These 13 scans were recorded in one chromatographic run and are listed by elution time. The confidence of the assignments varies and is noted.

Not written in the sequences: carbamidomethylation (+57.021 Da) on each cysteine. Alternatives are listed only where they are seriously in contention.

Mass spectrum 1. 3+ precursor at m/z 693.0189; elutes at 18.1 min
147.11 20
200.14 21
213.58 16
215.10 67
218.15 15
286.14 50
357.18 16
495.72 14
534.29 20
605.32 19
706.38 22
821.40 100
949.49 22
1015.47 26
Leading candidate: VDAAKQEASDLKDTATSQAK
P(correct): 99%
Elemental formula: C85H145N25O35 | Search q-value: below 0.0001 | Neutral mass: 2076.035 Da
Assigned peaks:
147.11 20 y1
200.14 21 y2-H2O
213.58 16 ?
215.10 67 b2
218.15 15 y2
286.14 50 b3
357.18 16 b4
495.72 14 ?
534.29 20 y5
605.32 19 y6
706.38 22 y7
821.40 100 y8
949.49 22 y9
1015.47 26 b10

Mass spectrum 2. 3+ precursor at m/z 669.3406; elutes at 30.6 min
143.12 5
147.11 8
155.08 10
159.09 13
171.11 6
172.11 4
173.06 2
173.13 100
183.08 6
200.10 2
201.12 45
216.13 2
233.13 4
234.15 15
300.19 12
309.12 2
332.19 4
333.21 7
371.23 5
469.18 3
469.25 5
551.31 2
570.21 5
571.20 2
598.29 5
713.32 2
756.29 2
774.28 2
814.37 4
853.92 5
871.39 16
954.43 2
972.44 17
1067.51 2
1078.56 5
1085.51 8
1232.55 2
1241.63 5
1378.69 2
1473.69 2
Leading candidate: SIVAAGEHYAGRNEAFVSK
P(correct): 99%
Elemental formula: C88H136N26O28 | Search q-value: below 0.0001 | Neutral mass: 2005.000 Da
Assigned peaks:
143.12 5 internal-VA-CO
147.11 8 y1
155.08 10 ?
159.09 13 ?
171.11 6 internal-VA
172.11 4 ?
173.06 2 ?
173.13 100 a2
183.08 6 ?
200.10 2 internal-AAG
201.12 45 b2
216.13 2 y2-H2O
233.13 4 ?
234.15 15 y2
300.19 12 b3
309.12 2 ?
332.19 4 ?
333.21 7 y3
371.23 5 b4
469.18 3 ?
469.25 5 ?
551.31 2 y5
570.21 5 ?
571.20 2 ?
598.29 5 b12-NH3 2+
713.32 2 ?
756.29 2 ?
774.28 2 ?
814.37 4 ?
853.92 5 y16 2+
871.39 16 ?
954.43 2 ?
972.44 17 ?
1067.51 2 ?
1078.56 5 y10
1085.51 8 ?
1232.55 2 ?
1241.63 5 y11
1378.69 2 y12
1473.69 2 ?

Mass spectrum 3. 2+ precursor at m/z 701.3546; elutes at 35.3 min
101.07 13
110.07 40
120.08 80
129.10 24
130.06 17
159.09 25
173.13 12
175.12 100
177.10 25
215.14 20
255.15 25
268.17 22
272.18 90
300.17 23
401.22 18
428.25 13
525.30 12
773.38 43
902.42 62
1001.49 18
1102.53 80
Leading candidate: WLTVETTHGAMR
P(correct): 90%
Elemental formula: C61H96N18O18S | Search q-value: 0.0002 | Neutral mass: 1400.695 Da
Assigned peaks:
101.07 13 ?
110.07 40 immonium H
120.08 80 ?
129.10 24 ?
130.06 17 ?
159.09 25 immonium W
173.13 12 ?
175.12 100 y1
177.10 25 ?
215.14 20 internal-LT
255.15 25 ?
268.17 22 ?
272.18 90 a2
300.17 23 b2
401.22 18 b3
428.25 13 ?
525.30 12 ?
773.38 43 y7
902.42 62 y8
1001.49 18 y9
1102.53 80 y10

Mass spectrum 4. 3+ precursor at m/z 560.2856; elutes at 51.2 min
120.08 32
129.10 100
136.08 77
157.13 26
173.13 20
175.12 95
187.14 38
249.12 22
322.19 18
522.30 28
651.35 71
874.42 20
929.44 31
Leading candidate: TLDRAADEGVETVFR
P(correct): 90%
Elemental formula: C71H115N21O26 | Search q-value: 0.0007 | Neutral mass: 1677.835 Da
Assigned peaks:
120.08 32 immonium F
129.10 100 ?
136.08 77 ?
157.13 26 ?
173.13 20 ?
175.12 95 y1
187.14 38 a2
249.12 22 ?
322.19 18 y2
522.30 28 y4
651.35 71 y5
874.42 20 ?
929.44 31 b9

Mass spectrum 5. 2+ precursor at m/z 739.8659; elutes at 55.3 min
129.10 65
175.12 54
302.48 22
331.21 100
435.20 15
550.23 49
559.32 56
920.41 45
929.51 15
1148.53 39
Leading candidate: RYDDALADLDGVR
P(correct): 90%
Elemental formula: C62H99N19O23 | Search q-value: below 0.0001 | Neutral mass: 1477.717 Da
Assigned peaks:
129.10 65 ?
175.12 54 y1
302.48 22 ?
331.21 100 y3
435.20 15 b3
550.23 49 b4
559.32 56 y5
920.41 45 b8
929.51 15 y9
1148.53 39 b10

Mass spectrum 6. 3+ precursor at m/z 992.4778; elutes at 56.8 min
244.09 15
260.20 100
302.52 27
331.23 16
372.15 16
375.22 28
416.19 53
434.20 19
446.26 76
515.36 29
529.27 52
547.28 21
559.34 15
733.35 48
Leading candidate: GADGAWGLATEDEGRRPQTTM(+15.99)EDLAALK
P(correct): 60%
Neutral mass: 2974.412 Da
Assigned peaks:
244.09 15 b3
260.20 100 y2
302.52 27 ?
331.23 16 y3
372.15 16 b5
375.22 28 ?
416.19 53 ?
434.20 19 ?
446.26 76 ?
515.36 29 y5
529.27 52 ?
547.28 21 ?
559.34 15 ?
733.35 48 ?

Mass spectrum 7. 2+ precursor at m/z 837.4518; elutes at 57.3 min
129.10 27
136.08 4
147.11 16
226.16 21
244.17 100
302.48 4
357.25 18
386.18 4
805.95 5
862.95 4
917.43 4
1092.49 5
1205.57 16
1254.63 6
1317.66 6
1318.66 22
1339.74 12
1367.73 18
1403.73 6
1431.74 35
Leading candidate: GRGDM(+15.99)VGLDSSIILPK
P(correct): 90%
Elemental formula: C71H124N20O24S | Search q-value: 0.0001 | Neutral mass: 1672.889 Da
Assigned peaks:
129.10 27 y1-H2O
136.08 4 ?
147.11 16 y1
226.16 21 y2-H2O
244.17 100 y2
302.48 4 ?
357.25 18 y3
386.18 4 b4
805.95 5 ?
862.95 4 ?
917.43 4 b9
1092.49 5 ?
1205.57 16 ?
1254.63 6 ?
1317.66 6 b13
1318.66 22 ?
1339.74 12 y13-CH4SO
1367.73 18 ?
1403.73 6 ?
1431.74 35 ?

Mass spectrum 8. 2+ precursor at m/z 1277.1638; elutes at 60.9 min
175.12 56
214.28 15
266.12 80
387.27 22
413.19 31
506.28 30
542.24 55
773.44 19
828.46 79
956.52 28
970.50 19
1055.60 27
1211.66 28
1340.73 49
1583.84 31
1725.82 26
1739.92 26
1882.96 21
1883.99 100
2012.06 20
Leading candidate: AYQPSPGLGVAVSDPVQNPGLPPHR
P(correct): 90%
Elemental formula: C114H177N33O34 | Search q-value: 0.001 | Neutral mass: 2552.313 Da
Assigned peaks:
175.12 56 y1
214.28 15 ?
266.12 80 ?
387.27 22 ?
413.19 31 ?
506.28 30 y4
542.24 55 ?
773.44 19 y7
828.46 79 ?
956.52 28 ?
970.50 19 b10
1055.60 27 ?
1211.66 28 y11
1340.73 49 ?
1583.84 31 y15
1725.82 26 ?
1739.92 26 y17
1882.96 21 ?
1883.99 100 ?
2012.06 20 ?
Likely also present: GAHFEKGSGVLEGIDVQPASADVLR [z=2] - b3 266.12, y3 387.27, b4 413.19, b5 542.24, y8 828.46, y9 956.52, y13 1340.73

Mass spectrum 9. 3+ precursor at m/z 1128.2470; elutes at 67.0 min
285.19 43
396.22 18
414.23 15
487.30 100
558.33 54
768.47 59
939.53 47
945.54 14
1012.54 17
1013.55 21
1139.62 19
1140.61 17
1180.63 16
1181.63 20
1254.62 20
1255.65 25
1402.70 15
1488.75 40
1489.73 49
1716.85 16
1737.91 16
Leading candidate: ASGLSVEDVRPAPGPAYAGVSFDAEGNPIAPSKR
P(correct): 60%
Neutral mass: 3381.719 Da
Assigned peaks:
285.19 43 ?
396.22 18 internal-NPIA
414.23 15 ?
487.30 100 y4
558.33 54 y5
768.47 59 y7
939.53 47 y9
945.54 14 ?
1012.54 17 ?
1013.55 21 ?
1139.62 19 y11
1140.61 17 ?
1180.63 16 ?
1181.63 20 ?
1254.62 20 ?
1255.65 25 ?
1402.70 15 ?
1488.75 40 y14
1489.73 49 ?
1716.85 16 ?
1737.91 16 ?

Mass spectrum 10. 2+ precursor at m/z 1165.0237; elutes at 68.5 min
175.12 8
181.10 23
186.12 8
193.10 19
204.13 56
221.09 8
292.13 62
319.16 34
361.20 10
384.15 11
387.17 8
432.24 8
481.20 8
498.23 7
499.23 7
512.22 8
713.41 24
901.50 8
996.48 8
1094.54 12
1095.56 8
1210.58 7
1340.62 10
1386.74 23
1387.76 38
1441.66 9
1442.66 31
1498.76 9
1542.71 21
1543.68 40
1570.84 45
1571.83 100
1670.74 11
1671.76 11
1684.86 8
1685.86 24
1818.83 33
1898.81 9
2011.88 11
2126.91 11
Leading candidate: GYYQFQTTMDVDRYEIDGK
P(correct): 99%
Elemental formula: C103H149N25O35S | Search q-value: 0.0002 | Neutral mass: 2328.033 Da
Assigned peaks:
175.12 8 ?
181.10 23 ?
186.12 8 y2-H2O
193.10 19 a2
204.13 56 y2
221.09 8 b2
292.13 62 ?
319.16 34 y3
361.20 10 ?
384.15 11 b3
387.17 8 ?
432.24 8 y4
481.20 8 ?
498.23 7 ?
499.23 7 ?
512.22 8 b4
713.41 24 ?
901.50 8 ?
996.48 8 ?
1094.54 12 y9
1095.56 8 ?
1210.58 7 ?
1340.62 10 y11
1386.74 23 ?
1387.76 38 ?
1441.66 9 y12
1442.66 31 ?
1498.76 9 ?
1542.71 21 y13
1543.68 40 ?
1570.84 45 ?
1571.83 100 ?
1670.74 11 y14
1671.76 11 ?
1684.86 8 ?
1685.86 24 ?
1818.83 33 ?
1898.81 9 ?
2011.88 11 ?
2126.91 11 ?

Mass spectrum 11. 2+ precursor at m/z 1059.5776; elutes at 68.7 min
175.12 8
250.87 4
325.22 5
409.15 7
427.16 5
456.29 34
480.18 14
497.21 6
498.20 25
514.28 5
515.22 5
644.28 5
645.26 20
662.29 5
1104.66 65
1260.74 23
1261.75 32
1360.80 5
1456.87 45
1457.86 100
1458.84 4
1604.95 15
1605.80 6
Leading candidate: SNAGGGAFPVGVPVTHTIPALR
P(correct): 90%
Elemental formula: C95H152N28O27 | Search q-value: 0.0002 | Neutral mass: 2117.141 Da
Assigned peaks:
175.12 8 y1
250.87 4 ?
325.22 5 ?
409.15 7 ?
427.16 5 b6-NH3
456.29 34 y4
480.18 14 ?
497.21 6 b7-H2O
498.20 25 b7-NH3
514.28 5 ?
515.22 5 b7
644.28 5 b8-H2O
645.26 20 b8-NH3
662.29 5 b8
1104.66 65 y10
1260.74 23 y12
1261.75 32 y12 iso1
1360.80 5 ?
1456.87 45 y14
1457.86 100 ?
1458.84 4 ?
1604.95 15 ?
1605.80 6 ?

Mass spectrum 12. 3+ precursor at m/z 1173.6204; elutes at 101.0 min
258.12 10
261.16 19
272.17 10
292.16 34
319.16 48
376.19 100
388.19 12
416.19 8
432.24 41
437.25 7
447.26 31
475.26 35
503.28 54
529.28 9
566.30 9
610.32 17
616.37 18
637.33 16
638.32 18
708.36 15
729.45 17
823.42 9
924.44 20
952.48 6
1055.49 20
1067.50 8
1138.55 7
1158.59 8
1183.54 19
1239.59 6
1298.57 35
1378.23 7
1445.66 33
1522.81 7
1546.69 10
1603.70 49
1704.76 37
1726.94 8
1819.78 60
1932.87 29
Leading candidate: LFDVYKGEDATLVEVNPLVRTEEGDIIALDGK
P(correct): 90%
Elemental formula: C157H252N38O53 | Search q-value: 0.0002 | Source protein: Succinate--CoA ligase [ADP-forming] subunit beta (sucC, A0AAD3X1V0) | Neutral mass: 3517.839 Da
Assigned peaks:
258.12 10 ?
261.16 19 b2
272.17 10 ?
292.16 34 internal-YK
319.16 48 y3
376.19 100 b3
388.19 12 ?
416.19 8 ?
432.24 41 y4
437.25 7 ?
447.26 31 a4
475.26 35 b4
503.28 54 y5
529.28 9 ?
566.30 9 ?
610.32 17 ?
616.37 18 y6
637.33 16 ?
638.32 18 b5
708.36 15 ?
729.45 17 y7
823.42 9 ?
924.44 20 ?
952.48 6 b8
1055.49 20 ?
1067.50 8 b9
1138.55 7 b10
1158.59 8 ?
1183.54 19 ?
1239.59 6 b11
1298.57 35 ?
1378.23 7 ?
1445.66 33 ?
1522.81 7 y28 2+
1546.69 10 ?
1603.70 49 ?
1704.76 37 ?
1726.94 8 ?
1819.78 60 ?
1932.87 29 ?
Likely also present: GTAWLDTGTFDQMTDAAEYVR [z=2] - b4 416.19, y3 437.25, b5 529.28, y4 566.30, y5 637.33, y6 708.36, y8 924.44, y9 1055.49, y10 1183.54, y11 1298.57, y13 1546.69, y15 1704.76, y16 1819.78, y17 1932.87

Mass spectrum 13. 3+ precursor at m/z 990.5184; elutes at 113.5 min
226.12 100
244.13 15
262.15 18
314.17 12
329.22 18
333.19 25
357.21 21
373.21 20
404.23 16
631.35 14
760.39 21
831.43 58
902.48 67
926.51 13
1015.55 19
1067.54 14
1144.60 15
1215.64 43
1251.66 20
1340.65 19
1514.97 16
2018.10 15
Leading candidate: IIESGTHSELLALGGLYAELAAEQVAASR
P(correct): 90%
Elemental formula: C130H213N35O44 | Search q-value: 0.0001 | Neutral mass: 2968.533 Da
Assigned peaks:
226.12 100 ?
244.13 15 ?
262.15 18 y2
314.17 12 internal-AEL
329.22 18 ?
333.19 25 y3
357.21 21 ?
373.21 20 ?
404.23 16 y4
631.35 14 y6
760.39 21 y7
831.43 58 y8
902.48 67 y9
926.51 13 ?
1015.55 19 y10
1067.54 14 b10
1144.60 15 y11
1215.64 43 y12
1251.66 20 b12
1340.65 19 ?
1514.97 16 ?
2018.10 15 ?

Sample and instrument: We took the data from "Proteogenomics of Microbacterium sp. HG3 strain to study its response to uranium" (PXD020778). Origin (species): Microbacterium sp. Recorded for this sample: strain: HG3. Peptides were generated by digestion with trypsin. Acquisition was done on Q Exactive HF.